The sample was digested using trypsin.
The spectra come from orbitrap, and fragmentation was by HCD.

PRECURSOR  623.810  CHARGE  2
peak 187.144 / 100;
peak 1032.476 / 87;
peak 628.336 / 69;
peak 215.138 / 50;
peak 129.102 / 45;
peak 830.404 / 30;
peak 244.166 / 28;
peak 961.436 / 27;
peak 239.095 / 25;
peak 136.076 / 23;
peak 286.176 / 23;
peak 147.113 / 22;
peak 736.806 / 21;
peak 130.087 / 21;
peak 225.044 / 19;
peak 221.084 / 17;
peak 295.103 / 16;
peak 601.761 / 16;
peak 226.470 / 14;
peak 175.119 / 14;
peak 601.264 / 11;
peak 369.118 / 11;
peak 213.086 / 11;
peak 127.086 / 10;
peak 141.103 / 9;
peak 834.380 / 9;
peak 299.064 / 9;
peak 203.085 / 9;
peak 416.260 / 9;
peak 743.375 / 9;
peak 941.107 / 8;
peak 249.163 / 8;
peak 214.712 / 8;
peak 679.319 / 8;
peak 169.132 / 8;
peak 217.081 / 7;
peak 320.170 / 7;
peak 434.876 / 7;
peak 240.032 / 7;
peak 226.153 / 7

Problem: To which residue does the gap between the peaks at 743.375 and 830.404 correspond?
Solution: Difference 87.029, in line with serine (S) (residue mass 87.032).

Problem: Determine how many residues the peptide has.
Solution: The peptide has 11 residues.

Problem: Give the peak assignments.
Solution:
* 175.12 = y1
* 187.14 = a2
* 203.09 = int AM
* 213.09 = int DP
* 215.14 = b2
* 286.18 = b3
* 416.26 = y3
* 601.26 = b6-H2O
* 628.34 = y5
* 743.38 = y6
* 830.40 = y7
* 961.44 = y8
* 1032.48 = y9

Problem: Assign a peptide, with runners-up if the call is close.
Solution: {"TIAMSDPDQLR": "99%"}

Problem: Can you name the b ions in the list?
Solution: b2 and b3.

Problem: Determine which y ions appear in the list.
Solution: y1, y3, y5, y6, y7, y8 and y9.

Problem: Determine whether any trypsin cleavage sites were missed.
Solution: No site was missed.

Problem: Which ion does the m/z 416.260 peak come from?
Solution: The peak at m/z 416.260 comes from y3, that is, the last 3 residues (QLR), charge 1+.